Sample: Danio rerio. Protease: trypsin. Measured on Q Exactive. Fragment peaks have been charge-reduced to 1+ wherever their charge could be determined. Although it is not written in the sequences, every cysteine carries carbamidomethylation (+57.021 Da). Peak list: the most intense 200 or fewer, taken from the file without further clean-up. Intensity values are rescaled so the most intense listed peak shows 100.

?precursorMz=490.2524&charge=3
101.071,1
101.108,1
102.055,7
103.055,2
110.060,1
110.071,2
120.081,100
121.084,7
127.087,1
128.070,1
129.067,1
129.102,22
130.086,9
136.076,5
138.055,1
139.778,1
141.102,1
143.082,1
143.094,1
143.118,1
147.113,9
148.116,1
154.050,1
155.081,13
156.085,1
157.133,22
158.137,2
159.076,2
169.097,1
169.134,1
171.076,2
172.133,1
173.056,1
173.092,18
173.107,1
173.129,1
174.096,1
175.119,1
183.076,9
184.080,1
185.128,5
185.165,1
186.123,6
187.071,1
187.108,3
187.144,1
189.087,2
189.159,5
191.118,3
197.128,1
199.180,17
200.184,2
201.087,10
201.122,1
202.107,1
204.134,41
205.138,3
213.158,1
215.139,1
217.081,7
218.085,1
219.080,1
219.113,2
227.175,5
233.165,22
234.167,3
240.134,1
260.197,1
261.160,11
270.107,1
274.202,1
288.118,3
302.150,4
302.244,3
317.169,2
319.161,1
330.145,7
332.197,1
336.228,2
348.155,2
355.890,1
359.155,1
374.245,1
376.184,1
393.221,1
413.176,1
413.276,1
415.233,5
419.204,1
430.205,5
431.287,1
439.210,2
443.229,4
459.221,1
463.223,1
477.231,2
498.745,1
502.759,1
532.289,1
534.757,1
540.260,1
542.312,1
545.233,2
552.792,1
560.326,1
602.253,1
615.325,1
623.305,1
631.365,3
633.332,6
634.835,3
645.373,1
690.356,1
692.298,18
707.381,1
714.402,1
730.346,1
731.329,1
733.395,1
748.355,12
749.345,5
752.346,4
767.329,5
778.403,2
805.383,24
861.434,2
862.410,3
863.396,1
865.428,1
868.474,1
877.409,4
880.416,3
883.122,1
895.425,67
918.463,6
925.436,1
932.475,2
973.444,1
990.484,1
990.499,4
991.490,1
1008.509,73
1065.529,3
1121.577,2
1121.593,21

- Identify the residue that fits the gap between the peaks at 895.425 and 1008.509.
  Gap 113.084: leucine or isoleucine (L/I), residue mass 113.084.

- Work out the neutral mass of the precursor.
  The calculation (m/z − 1.00728) × 3 returns 1467.735 Da.

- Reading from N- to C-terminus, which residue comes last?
  K = lysine.

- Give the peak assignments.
  147.11 y1 +K, 204.13 y2 +G, 319.16 y3 +D, 376.18 y4 +G, 477.23 y5 +T, 633.33 y6 +R, 317.17 y6^2+, 748.36 y7 +D, 895.43 y8 +F, 1008.51 y9 +L, 1121.59 y10 +L, 634.84 y11^2+ +F, 201.09 b2 +EA, 348.16 b3 +F, 129.10 y1-18, 130.09 y1-17, 186.12 y2-18, 187.11 y2-17, 359.16 y4-17, 459.22 y5-18, 615.33 y6-18, 730.35 y7-18, 731.33 y7-17, 877.41 y8-18, 439.21 y8-18^2+, 990.50 y9-18, 991.49 y9-17, 552.79 y10-17^2+, 183.08 b2-18, 330.15 b3-18, 443.23 b4-18, 102.06 a1, 173.09 a2, 159.08 int(TG), 173.06 int(GD), 191.12 int(AF-28), 199.18 int(LL-28), 219.11 int(AF), 227.18 int(LL), 233.17 int(FL-28), 261.16 int(FL), 332.20 int(AFL), 374.25 int(FLL), 419.20 int(FDR), 430.21 int(DRTG), 532.29 int(LFDR), 101.11 K immonium, 120.08 F immonium, 121.08 F immonium M+1, 148.12 y1 M+1, 174.10 a2 M+1, 184.08 b2-18 M+1, 200.18 int(LL-28) M+1, 205.14 y2 M+1, 234.17 int(FL-28) M+1

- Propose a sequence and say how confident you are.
  1. EAFLLFDRTGDGK: very strong, 99%

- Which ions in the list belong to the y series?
  y1, y2, y3, y4, y5, y6, y7, y8, y9, y10 and y11.